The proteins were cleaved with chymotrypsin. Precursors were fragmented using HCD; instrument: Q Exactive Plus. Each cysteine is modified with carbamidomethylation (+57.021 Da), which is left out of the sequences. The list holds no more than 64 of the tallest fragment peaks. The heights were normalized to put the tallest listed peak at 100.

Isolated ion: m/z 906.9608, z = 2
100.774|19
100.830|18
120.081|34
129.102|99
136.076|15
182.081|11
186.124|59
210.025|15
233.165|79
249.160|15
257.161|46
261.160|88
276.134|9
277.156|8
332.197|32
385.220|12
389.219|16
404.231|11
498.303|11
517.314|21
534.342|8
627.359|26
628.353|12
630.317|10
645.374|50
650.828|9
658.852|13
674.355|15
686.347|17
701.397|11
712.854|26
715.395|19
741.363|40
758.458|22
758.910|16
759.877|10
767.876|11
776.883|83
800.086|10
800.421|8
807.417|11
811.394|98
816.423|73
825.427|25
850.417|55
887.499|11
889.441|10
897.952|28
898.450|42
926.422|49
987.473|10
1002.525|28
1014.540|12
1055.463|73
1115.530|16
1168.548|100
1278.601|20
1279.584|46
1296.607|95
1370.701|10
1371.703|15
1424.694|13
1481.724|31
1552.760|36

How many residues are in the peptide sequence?
Residue count: 16.

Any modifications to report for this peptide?
None to report.

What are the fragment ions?
- y1 +Y, 182.081
- y7, 811.394
- y8 +D, 926.422
- y9 +E, 1055.463
- y10 +L, 1168.548
- y11 +Q, 1296.607
- y12 +K, 1424.694
- y12^2, 712.854
- y13 +G, 1481.724
- y13^2, 741.363
- y14 +A, 1552.760
- y14^2, 776.883
- y15^2 +F, 850.417
- b2 +IF, 261.160
- b3 +A, 332.197
- b4 +G, 389.219
- b5 +K, 517.314
- b6 +Q, 645.374
- b7 +L, 758.458
- b8 +E, 887.499
- b9 +D, 1002.525
- b12^2 +GRT, 658.852
- b13^2 +L, 715.395
- b14^2 +S, 758.910
- b15^2 +D, 816.423
- y11-18, 1278.601
- y11-17, 1279.584
- y14-18^2, 767.876
- b6-18, 627.359
- b15-18^2, 807.417
- a2, 233.165
- precursor-18^2, 897.952
- precursor-17^2, 898.450
- int. GK, 186.124
- int. KQ, 257.161
- int. FAG, 276.134
- int. AGKQ, 385.220
- int. FAGK, 404.231
- immonium F, 120.081
- immonium Y, 136.076

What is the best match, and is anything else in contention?
IFAGKQLEDGRTLSDY
How sure: confident

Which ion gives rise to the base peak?
Peak at m/z 1168.548, assigned y10: the last 10 residues (LEDGRTLSDY), charge 1+.